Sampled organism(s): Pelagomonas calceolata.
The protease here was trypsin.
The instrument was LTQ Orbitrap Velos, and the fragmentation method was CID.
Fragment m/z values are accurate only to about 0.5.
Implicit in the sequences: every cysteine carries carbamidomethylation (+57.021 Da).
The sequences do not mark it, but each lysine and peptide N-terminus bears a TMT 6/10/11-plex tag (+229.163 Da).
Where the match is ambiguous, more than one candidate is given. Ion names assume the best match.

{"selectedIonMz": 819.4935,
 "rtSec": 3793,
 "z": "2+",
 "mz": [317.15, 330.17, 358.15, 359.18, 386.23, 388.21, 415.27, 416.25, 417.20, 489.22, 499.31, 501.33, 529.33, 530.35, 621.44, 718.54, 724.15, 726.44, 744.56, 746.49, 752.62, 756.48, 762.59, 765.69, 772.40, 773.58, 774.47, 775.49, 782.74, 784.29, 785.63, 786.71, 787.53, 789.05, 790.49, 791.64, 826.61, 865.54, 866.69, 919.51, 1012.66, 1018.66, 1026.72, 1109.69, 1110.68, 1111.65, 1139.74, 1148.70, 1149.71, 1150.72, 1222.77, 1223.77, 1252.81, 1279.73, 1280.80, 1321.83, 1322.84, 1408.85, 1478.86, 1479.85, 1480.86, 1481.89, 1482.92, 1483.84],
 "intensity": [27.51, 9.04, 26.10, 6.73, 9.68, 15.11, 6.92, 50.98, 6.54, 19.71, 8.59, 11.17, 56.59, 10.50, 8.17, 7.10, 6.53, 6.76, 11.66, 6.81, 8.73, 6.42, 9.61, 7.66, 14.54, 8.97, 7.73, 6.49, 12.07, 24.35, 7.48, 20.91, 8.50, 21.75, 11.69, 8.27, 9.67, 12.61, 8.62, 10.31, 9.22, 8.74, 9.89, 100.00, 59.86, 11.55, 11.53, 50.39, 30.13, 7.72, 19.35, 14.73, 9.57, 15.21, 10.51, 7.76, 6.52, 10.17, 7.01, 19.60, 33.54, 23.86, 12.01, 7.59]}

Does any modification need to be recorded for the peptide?
No, there is none to report.

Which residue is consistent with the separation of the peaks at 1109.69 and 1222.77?
It works out to 113.08, which fits leucine or isoleucine (L/I) (residue mass 113.08).

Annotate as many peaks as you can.
386.23,y4
499.31,y5
826.61,y8
1012.66,y10
1109.69,y11
1222.77,y12
1321.83,y13
317.15,b1
416.25,b2
529.33,b3
1026.72,b8
1139.74,b9
1252.81,b10
388.21,a2
501.33,a3
417.20,b2 isotope
530.35,b3 isotope
1110.68,y11 isotope
1223.77,y12 isotope
1322.84,y13 isotope

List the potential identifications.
{"SVLPGETLILGPGR": "confident"}

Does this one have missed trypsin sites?
No, none.

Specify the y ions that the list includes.
y4, y5, y8, y10, y11, y12 and y13.

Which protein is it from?
Uncharacterized protein (PECAL_1P15050, A0A8J2WS36), residues 1279 to 1292.